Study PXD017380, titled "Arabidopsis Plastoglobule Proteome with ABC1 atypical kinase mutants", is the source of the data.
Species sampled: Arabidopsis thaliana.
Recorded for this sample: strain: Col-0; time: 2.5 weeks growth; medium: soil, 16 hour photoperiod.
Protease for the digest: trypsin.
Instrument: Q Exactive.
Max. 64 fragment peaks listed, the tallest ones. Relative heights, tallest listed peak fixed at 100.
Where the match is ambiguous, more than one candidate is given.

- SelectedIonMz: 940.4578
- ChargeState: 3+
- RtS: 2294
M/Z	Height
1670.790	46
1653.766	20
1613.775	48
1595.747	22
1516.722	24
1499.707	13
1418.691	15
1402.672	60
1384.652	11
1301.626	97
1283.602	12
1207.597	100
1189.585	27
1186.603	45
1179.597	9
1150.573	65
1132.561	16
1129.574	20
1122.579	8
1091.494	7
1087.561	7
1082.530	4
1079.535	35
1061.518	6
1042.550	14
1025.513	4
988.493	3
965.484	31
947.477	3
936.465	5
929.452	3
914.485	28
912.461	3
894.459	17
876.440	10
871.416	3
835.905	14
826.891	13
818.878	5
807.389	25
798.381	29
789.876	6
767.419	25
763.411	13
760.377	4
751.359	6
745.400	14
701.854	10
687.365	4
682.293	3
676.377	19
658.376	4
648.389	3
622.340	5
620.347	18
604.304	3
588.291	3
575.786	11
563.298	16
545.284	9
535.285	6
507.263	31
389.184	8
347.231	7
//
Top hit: HTGPGILSMANAGPNTNGSQFFIC(cam)TVK
Confidence in the match: fairly confident
Next best: none
Modifications: carbamidomethylation on C24
Chemical formula: C122H191N35O38S2
Calculated monoisotopic mass: 2818.3531 Da
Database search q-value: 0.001
Precursor neutral mass: 2818.352 Da
Marked peaks: y3 at 347.23 | y4 at 507.26 | b6-H2O at 545.28 | b6 at 563.30 | b12++ at 575.79 | b13++ at 604.30 | y5 at 620.35 | a7 at 648.39 | b7-H2O at 658.38 | b7 at 676.38 | b8-H2O at 745.40 | b16-H2O++ at 751.36 | b16++ at 760.38 | b8 at 763.41 | y6 at 767.42 | y14-NH3++ at 798.38 | y15-NH3++ at 826.89 | b9-H2O at 876.44 | b9 at 894.46 | y7 at 914.49 | b10-H2O at 947.48 | b10 at 965.48 | y8-NH3 at 1025.51 | y8 at 1042.55 | b11-H2O at 1061.52 | b11 at 1079.54 | a12 at 1122.58 | y9 at 1129.57 | b12-H2O at 1132.56 | b12 at 1150.57 | a13 at 1179.60 | y10 at 1186.60 | b13-H2O at 1189.59 | b13 at 1207.60 | y11-NH3 at 1283.60 | y12-NH3 at 1384.65 | b15 at 1418.69 | y14-NH3 at 1595.75